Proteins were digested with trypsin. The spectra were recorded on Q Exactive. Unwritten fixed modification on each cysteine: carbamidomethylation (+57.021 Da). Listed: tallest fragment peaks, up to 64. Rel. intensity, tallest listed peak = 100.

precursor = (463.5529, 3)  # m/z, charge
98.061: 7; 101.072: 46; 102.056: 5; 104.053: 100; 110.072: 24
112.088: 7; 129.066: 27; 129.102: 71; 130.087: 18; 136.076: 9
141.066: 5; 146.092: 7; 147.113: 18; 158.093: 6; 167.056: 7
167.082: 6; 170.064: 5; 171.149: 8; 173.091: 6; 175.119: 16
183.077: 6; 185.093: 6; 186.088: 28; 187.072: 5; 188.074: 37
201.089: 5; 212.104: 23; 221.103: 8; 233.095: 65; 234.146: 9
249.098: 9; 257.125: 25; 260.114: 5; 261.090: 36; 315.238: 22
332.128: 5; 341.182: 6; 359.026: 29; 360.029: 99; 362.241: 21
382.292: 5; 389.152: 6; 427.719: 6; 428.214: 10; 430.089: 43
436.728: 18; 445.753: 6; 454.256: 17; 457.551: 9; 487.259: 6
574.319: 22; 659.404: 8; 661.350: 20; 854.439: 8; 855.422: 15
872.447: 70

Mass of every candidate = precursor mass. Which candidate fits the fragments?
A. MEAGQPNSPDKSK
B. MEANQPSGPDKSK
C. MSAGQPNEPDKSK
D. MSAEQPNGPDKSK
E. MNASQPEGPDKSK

A: MEAGQPNSPDKSK. Counting the matched b and y ions gives 10 for A, 6 for B, 4 for C, 4 for D and 4 for E.

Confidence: 99%
Annotated peaks: immonium Q = 101.072; immonium E = 102.056; immonium M = 104.053; int. AG = 129.066; y1-H2O = 129.102; y1-NH3 = 130.087; y1 = 147.113; int. GQ-CO = 158.093; int. SP-H2O = 167.082; int. EA-CO = 173.091; int. EA-H2O = 183.077; int. SP = 185.093; int. GQ = 186.088; int. EA = 201.089; int. PN = 212.104; a2 = 233.095; y2 = 234.146; int. AGQ = 257.125; b2 = 261.090; b3 = 332.128; int. PDK = 341.182; y3 = 362.241; b4 = 389.152; y8-H2O++ = 427.719; y8-NH3++ = 428.214; y8++ = 436.728; precursor-H2O+++ = 457.551; y5 = 574.319; y6 = 661.350; y8-H2O = 854.439; y8-NH3 = 855.422; y8 = 872.447